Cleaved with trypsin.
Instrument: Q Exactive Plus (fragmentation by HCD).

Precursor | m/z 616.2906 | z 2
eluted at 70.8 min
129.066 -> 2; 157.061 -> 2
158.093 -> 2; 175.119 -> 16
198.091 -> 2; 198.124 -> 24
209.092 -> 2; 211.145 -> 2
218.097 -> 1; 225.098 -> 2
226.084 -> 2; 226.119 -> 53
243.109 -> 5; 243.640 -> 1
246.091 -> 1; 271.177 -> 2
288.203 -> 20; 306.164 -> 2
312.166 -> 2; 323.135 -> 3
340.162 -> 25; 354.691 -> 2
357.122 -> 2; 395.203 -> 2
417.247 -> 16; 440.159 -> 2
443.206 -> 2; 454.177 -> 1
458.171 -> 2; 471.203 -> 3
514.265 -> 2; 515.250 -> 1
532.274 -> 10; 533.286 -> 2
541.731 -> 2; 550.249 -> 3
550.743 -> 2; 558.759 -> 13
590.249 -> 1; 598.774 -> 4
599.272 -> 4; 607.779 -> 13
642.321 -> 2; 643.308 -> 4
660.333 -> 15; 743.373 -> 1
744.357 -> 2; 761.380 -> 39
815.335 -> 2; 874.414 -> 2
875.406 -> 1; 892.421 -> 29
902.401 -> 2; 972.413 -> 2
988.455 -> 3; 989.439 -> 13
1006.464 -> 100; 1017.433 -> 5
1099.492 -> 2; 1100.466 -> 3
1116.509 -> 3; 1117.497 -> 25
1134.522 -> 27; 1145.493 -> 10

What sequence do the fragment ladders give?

For the precursor at m/z 616.2906 in charge state 2+, the neutral mass is 1230.567 Da.

y ions: C-terminus first, starting mass water plus a proton (19.018):
y1 175.119: +156.101 = R
y2 288.203: +113.084 = L/I
y3 417.247: +129.044 = E
y4 532.274: +115.027 = D
y5 660.333: +128.059 = Q
y6 761.380: +101.047 = T
y7 892.421: +131.041 = M
y8 1006.464: +114.043 = N
y9 1134.522: +128.058 = Q
Gap between the last y ion and the whole peptide (MH+): 97.05 = P

b ladder, read from the N-terminal end, beginning with a proton (1.007):
b2 226.119: +225.112 = a gap that fits P + Q (order open)
b3 340.162: +114.043 = N
b4 471.203: +131.041 = M
b? 815.335: +344.132 = an unassigned stretch
Last b ion to MH+ minus water: 398.23 = an unassigned stretch

The peptide that matches is PQNMTQDELR, with a calculated mass of 1230.566 Da. The mass differences alone cannot distinguish L from I.

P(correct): 99%
Peak labels: 158.09 is y1-NH3; 175.12 is y1; 198.12 is a2; 209.09 is b2-NH3; 218.10 is int. NM-CO; 226.12 is b2; 243.11 is int. QN; 246.09 is int. NM; 271.18 is y2-NH3; 288.20 is y2; 312.17 is a3; 323.14 is b3-NH3; 340.16 is b3; 417.25 is y3; 443.21 is a4; 454.18 is b4-NH3; 471.20 is b4; 514.27 is y4-H2O; 515.25 is y4-NH3; 532.27 is y4; 558.76 is y9-H2O²⁺; 607.78 is prec-NH3²⁺; 642.32 is y5-H2O; 643.31 is y5-NH3; 660.33 is y5; 743.37 is y6-H2O; 744.36 is y6-NH3; 761.38 is y6; 815.34 is b7; 874.41 is y7-H2O; 892.42 is y7; 988.46 is y8-H2O; 989.44 is y8-NH3; 1006.46 is y8; 1116.51 is y9-H2O; 1117.50 is y9-NH3; 1134.52 is y9